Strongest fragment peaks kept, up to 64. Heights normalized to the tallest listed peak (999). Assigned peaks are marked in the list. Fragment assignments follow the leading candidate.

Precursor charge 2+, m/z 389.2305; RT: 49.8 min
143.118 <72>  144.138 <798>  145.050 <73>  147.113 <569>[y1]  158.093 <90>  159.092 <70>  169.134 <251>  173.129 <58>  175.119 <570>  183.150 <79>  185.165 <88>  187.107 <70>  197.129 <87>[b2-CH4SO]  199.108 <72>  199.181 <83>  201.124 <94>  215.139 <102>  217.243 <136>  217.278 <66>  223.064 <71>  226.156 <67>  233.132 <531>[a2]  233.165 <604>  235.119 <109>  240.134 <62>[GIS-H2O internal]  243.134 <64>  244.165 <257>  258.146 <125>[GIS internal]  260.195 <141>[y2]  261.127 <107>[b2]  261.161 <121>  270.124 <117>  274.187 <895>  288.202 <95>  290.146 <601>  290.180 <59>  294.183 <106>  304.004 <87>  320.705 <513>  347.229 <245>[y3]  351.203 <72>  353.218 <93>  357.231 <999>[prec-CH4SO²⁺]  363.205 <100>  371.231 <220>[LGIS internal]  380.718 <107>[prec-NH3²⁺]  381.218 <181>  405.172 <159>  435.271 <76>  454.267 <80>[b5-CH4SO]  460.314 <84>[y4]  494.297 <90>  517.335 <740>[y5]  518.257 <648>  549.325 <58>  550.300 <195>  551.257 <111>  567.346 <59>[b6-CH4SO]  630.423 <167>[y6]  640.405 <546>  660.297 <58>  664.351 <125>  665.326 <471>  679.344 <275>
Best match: M[+15.9949]LGISIK (confidence 99%)
Precursor error: -0.2 ppm
Share of listed intensity explained: 31%
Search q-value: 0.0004
Taxon: Bos taurus
Precursor neutral mass: 776.446 Da

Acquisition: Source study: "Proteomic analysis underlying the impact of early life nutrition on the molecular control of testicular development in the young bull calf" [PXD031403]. organism=Bos taurus. Sample conditions: material: testes parenchyma. Protein digestion was performed with trypsin. Which instrument and fragmentation? Q Exactive and HCD.